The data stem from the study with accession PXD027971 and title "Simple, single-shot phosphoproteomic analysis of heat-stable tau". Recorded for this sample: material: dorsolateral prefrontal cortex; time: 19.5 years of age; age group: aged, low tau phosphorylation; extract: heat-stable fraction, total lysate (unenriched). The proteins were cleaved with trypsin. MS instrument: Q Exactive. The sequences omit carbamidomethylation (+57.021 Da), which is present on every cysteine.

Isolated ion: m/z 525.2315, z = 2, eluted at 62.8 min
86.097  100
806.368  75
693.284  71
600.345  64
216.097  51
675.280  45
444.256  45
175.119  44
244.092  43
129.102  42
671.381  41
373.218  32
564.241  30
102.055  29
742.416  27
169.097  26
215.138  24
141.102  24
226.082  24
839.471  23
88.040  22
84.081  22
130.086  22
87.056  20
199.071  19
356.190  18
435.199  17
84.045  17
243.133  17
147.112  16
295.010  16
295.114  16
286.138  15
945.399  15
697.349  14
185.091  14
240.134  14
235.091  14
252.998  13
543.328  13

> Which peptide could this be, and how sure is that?
NELEEMQ[Deamidated]R
Posterior probability: 98%

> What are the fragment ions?
175.119 y1, 435.199 y3, 564.241 y4, 693.284 y5, 806.368 y6, 244.092 b2, 675.280 y5-18, 226.082 b2-18, 87.056 a1, 216.097 a2, 215.138 internal-EL-28, 243.133 internal-EL, 84.045 imm E-18, 86.097 imm L/I, 102.055 imm E

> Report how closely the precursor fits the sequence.
Since the calculated m/z is 525.2320, the error works out to -1.0 ppm.

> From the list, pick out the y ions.
y1, y3, y4, y5 and y6.

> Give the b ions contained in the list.
b2.